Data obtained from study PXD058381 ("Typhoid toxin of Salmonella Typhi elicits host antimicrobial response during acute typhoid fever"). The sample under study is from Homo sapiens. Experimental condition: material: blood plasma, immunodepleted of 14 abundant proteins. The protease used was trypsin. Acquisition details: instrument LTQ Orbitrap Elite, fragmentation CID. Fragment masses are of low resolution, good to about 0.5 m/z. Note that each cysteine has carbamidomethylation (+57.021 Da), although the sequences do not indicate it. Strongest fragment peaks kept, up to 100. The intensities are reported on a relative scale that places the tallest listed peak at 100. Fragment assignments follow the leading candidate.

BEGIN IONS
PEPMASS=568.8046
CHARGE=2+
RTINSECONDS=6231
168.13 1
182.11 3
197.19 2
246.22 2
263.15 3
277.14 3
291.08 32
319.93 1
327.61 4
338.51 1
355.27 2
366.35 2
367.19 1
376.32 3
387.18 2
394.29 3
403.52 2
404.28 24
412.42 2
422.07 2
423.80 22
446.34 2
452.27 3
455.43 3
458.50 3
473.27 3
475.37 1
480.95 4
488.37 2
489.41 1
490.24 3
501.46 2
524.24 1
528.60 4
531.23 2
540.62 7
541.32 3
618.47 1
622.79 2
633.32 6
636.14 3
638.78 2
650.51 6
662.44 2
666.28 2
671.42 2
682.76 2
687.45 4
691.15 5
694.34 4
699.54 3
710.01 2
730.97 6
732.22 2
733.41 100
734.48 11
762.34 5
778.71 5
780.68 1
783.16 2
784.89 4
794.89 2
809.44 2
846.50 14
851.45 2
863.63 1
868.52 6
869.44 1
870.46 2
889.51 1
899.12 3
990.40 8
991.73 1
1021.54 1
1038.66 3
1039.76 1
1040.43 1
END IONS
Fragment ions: 246.22 = y2, 733.41 = y6, 846.50 = y7, 423.80 = y7++, 291.08 = b2, 404.28 = b3, 762.34 = b6, 990.40 = b8, 263.15 = a2, 376.32 = a3, 734.48 = y6 iso1
Best candidate: (fo)-YVLPNFEVK (highly likely)
PTMs: formylation on the N-terminus
Bond coverage: 5 of 8
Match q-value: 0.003